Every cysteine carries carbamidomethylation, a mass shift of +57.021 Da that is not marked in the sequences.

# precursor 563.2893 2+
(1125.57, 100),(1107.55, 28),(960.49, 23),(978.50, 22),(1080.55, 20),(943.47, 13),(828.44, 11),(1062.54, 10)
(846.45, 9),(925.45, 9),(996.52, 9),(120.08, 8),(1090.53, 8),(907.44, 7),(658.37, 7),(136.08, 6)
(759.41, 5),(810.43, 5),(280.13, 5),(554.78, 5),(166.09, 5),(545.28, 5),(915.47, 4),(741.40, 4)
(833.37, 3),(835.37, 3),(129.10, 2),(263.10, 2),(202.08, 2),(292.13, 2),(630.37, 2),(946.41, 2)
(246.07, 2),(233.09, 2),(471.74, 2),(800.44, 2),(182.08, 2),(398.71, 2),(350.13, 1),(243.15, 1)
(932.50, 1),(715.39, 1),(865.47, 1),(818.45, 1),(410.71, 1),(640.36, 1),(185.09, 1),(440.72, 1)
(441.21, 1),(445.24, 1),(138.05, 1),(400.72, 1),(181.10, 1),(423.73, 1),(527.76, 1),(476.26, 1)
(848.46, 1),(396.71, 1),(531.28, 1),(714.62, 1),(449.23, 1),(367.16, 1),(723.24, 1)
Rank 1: EMRKLTSNF, probability 99%
Modified residues: none; Formula: C48H80N14O15S; Calculated mass: 1124.5648 Da; Share of listed intensity explained: 55%; Protein: Integrin beta-5 (ITGB5, P18084); Position in protein: 167-175; Precursor neutral mass: 1124.564 Da; Residues the ladder does not order: M2-K4
Peak identities:
120.08 → imm F
166.09 → y1+
233.09 → a2+
263.10 → y2-NH3+
280.13 → y2+
350.13 → y3-NH3+
367.16 → y3+
423.73 → b7++
471.74 → b8-H2O++
545.28 → b4+
554.78 → precursor-NH3++
630.37 → a5+
640.36 → b5-H2O+
658.37 → b5+
741.40 → b6-H2O+
759.41 → b6+
818.45 → a7+
828.44 → b7-H2O+
846.45 → b7+
848.46 → y7-NH3+
932.50 → a8+
960.49 → b8+
996.52 → y8+
1125.57 → precursor+

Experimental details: Sample conditions: organism: Homo sapiens infected with Mycobacterium bovis BCG; strain: THP-1; material: macrophage-like cells (PMA-differentiated); treatment: infection with BCG-GFP; extract: HLA class I-bound peptides (W6/32 immunoprecipitation); fraction: pooled odd HPLC fractions. The peptides were analyzed without enzymatic digestion. The mass spectrometer used for acquisition was Orbitrap Fusion Lumos.